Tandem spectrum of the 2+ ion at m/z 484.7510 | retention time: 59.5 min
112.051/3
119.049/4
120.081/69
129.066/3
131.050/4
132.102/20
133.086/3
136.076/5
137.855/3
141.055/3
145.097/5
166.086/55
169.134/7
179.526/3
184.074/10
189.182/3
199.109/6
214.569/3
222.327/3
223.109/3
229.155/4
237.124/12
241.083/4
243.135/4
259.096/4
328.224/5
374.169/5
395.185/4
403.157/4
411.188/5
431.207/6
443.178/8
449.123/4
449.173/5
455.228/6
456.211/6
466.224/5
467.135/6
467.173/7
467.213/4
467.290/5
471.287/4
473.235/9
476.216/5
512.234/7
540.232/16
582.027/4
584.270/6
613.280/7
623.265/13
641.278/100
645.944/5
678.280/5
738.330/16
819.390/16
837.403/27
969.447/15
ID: TPPSEEPVL
Assignment confidence: 0.95
Mods: none
Molecular formula: C43H69N9O16
Calculated mass: 967.4862 Da
Intensity explained: 42%
Backbone bonds with an ion: 5 of 8
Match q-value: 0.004
From protein: Protein FAM117A (FAM117A, Q9C073)
Assigned peaks: y1 = 132.102, b2 = 199.109, y3 = 328.224, int. PPSE = 411.188, int. PSEE = 443.178, b5 = 512.234, int. PPSEE = 540.232, a6 = 613.280, b6-H2O = 623.265, b6 = 641.278, b7 = 738.330, b8-H2O = 819.390, b8 = 837.403

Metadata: The origin of the sample is Homo sapiens. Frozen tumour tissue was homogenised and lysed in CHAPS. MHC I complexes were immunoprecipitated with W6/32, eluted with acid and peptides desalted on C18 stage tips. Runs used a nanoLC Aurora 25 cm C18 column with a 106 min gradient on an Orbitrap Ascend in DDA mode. Sample details: material: primary tumor tissue (rectum); clinical group: rectum adenocarcinoma; extract: HLA class I peptides (W6/32 immunoprecipitation). Enzyme: none (no digestion step). The experiment used Orbitrap Ascend as its mass spectrometer.